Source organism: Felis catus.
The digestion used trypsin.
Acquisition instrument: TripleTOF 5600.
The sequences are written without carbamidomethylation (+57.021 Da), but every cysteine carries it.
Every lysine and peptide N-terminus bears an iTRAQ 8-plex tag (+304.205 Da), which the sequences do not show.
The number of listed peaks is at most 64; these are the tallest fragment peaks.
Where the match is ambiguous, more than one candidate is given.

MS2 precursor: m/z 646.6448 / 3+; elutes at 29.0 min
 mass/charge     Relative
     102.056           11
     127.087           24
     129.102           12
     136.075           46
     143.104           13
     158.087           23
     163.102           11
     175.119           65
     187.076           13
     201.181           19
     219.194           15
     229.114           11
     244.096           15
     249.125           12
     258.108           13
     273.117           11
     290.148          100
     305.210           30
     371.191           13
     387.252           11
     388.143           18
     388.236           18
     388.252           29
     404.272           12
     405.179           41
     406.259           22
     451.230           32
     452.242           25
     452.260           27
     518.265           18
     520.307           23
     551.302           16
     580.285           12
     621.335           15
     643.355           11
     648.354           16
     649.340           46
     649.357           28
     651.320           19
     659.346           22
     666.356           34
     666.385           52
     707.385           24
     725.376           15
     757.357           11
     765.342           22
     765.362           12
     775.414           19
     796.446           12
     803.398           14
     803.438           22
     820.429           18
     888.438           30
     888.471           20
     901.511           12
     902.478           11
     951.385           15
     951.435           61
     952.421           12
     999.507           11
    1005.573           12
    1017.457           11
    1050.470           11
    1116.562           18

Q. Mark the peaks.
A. Imm-E 102.056, Imm-Y 136.075, y1+ 175.119, whole tag 305.210, y3+ 451.230, b1+ 452.242, y5+ 651.320, b4+ 725.376, y6+ 765.362, b5+ 888.438, y8+ 951.435, y9+ 1050.470

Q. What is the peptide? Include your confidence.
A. M[Oxidation]VSSYVGENAEFER, probability 99%

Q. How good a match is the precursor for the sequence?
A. Computed m/z 646.6454, giving -0.9 ppm error.

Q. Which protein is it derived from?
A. Succinyl-CoA:3-ketoacid-coenzyme A transferase (OXCT1, A0ABI7Z1F6), residues 111 to 124.

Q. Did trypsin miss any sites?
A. There are none.